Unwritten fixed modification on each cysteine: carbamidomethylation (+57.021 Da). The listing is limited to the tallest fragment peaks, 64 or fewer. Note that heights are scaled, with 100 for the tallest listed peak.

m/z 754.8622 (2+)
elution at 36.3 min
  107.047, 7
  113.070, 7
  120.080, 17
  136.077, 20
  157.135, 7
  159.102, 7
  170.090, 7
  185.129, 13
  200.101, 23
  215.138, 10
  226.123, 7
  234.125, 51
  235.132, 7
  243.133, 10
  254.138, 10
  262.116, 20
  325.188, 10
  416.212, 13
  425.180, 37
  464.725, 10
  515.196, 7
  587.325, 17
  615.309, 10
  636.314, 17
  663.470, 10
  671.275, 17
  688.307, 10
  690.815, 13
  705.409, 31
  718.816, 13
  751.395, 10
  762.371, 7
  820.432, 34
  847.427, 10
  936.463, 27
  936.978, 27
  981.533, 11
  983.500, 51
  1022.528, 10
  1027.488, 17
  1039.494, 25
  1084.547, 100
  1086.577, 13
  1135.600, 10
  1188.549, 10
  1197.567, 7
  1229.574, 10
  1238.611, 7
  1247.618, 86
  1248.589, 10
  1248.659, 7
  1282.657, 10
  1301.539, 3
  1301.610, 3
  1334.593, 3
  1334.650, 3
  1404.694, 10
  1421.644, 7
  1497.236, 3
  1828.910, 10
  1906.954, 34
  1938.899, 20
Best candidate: NFYTYDGFIAAAR
Estimated probability: 0.99
Molecular formula: C71H97N17O20; Monoisotopic mass: 1507.7096 Da; From protein: Endochitinase (CEY00_Acc04863, P86473); Location: 98-110
Fragment ions: y10 (1084.547), y11 (1247.618), a2 (234.125), y9 (983.500), b3 (425.180), y8 (820.432), y7 (705.409), b2 (262.116), imm(Y) (136.077), imm(F) (120.080), b5-H2O (671.275), IA internal (185.129), y11-H2O++ (615.309), y11-H2O (1229.574), IA-CO internal (157.135), b12 (1334.593)

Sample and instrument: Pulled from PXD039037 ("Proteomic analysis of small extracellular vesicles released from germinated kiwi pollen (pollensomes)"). The origin of the sample is Actinidia chinensis. Conditions of this sample: material: extracellular vesicles from pollen; treatment: germinated pollen; medium: germination medium (10% sucrose, boric acid, calcium nitrate). The protease used was trypsin. Acquired on TripleTOF 6600.